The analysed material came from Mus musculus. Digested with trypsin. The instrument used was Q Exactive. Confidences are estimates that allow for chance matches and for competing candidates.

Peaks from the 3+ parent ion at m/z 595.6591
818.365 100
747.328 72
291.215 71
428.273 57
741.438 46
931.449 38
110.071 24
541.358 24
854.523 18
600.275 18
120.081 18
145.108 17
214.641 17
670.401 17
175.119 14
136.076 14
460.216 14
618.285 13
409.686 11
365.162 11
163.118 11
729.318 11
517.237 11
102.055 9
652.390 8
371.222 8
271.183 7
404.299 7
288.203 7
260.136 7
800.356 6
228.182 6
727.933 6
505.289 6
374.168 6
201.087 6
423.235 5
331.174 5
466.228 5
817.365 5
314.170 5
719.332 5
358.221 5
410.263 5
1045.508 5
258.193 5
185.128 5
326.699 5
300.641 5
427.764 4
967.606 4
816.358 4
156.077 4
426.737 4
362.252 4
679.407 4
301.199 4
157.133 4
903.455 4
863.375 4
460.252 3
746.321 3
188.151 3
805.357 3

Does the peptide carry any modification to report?
Yes. Modification entry: an iTRAQ 4-plex tag on the N-terminus and an iTRAQ 4-plex tag on K14.

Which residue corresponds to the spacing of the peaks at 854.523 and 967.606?
The residue mass of leucine or isoleucine (L/I) is 113.084, which matches the gap of 113.083.

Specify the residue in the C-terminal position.
Lysine (K)

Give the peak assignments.
102.055	imm E
110.071	imm H
145.108	intact tag
157.133	int. AL-CO
185.128	int. AL
201.087	int. AE
214.641	y(2)(2+)
260.136	b(1)
271.183	y(3)(2+)
291.215	y(1)
314.170	int. EAL
326.699	y(4)-H2O(2+)
331.174	b(2)
371.222	y(5)(2+)
410.263	y(2)-H2O
427.764	y(6)(2+)
428.273	y(2)
460.216	b(3)
517.237	b(4)
541.358	y(3)
600.275	b(5)-H2O
618.285	b(5)
652.390	y(4)-H2O
670.401	y(4)
719.332	a(6)
729.318	b(6)-H2O
741.438	y(5)
747.328	b(6)
800.356	b(7)-H2O
818.365	b(7)
854.523	y(6)
903.455	a(8)
931.449	b(8)
967.606	y(7)

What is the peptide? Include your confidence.
- (+144.10)-DAEGTEALIAELHK(+144.10) (0.99)